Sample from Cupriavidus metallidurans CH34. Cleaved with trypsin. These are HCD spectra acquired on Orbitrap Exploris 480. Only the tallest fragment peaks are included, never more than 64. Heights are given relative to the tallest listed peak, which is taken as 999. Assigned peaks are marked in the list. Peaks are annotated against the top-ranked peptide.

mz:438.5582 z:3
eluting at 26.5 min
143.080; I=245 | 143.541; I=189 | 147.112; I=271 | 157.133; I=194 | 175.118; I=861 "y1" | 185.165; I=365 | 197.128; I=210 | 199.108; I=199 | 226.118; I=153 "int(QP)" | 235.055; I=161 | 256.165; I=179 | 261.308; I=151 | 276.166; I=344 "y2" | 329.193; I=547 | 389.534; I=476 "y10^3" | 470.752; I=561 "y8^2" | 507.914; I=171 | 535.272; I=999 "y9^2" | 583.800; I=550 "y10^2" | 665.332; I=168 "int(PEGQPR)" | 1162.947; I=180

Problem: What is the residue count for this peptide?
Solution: 11 amino acid residues.

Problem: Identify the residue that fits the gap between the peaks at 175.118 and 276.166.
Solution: Measured gap 101.048 versus residue mass 101.048: a match to threonine (T).

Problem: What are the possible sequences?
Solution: FPEGQPRPETR (near certain)